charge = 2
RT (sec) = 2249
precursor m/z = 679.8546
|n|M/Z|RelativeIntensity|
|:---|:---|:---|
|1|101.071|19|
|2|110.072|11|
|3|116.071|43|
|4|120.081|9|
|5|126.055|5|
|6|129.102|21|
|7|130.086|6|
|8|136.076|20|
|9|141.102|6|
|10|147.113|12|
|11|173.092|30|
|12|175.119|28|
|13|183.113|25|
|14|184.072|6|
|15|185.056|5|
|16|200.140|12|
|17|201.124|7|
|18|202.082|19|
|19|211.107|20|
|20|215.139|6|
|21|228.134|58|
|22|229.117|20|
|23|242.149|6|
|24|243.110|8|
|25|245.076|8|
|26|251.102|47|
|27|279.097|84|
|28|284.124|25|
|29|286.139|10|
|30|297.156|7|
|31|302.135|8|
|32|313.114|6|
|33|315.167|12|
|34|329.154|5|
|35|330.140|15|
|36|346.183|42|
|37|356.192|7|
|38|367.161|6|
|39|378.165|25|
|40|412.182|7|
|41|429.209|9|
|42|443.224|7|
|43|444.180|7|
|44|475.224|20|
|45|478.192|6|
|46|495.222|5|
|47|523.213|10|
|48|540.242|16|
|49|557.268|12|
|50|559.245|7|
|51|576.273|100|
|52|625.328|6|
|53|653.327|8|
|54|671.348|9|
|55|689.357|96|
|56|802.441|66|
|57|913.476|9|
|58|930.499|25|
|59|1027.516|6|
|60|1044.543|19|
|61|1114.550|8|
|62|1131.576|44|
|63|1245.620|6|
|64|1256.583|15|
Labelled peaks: 101.071 is Imm-Q, 175.119 is y1, 184.072 is int(NS-H2O), 200.140 is a2, 202.082 is int(NS), 211.107 is b2-NH3, 215.139 is int(IT), 228.134 is b2, 242.149 is int(QL), 243.110 is int(NQ), 297.156 is b3-H2O, 315.167 is b3, 329.154 is y3-NH3, 330.140 is int(SNQ), 346.183 is y3, 356.192 is int(NQL), 412.182 is b4-NH3, 429.209 is b4, 443.224 is int(SNQL), 444.180 is int(NSNQ), 475.224 is y4, 540.242 is b5-NH3, 557.268 is b5, 559.245 is y5-NH3, 576.273 is y5, 653.327 is b6-NH3, 671.348 is parent-NH3++, 689.357 is y6, 802.441 is y7, 913.476 is y8-NH3, 930.499 is y8, 1027.516 is y9-NH3, 1044.543 is y9, 1114.550 is y10-NH3, 1131.576 is y10, 1245.620 is y11
Candidates, best first:
  LNSNQLITEGNR [0.99]
PTMs: none; Chemical formula: C55H95N19O21; Mass error: -0.3 ppm; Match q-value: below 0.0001; Protein: E3 SUMO-protein ligase RanBP2 (Nup358, A0A0B4K7J2); Protein's organism: Drosophila melanogaster; Order taken from the database: G10-N11

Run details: Sampled organism(s): Drosophila melanogaster. Digestion enzyme: trypsin. MS2 spectra: HCD, acquired on Q Exactive.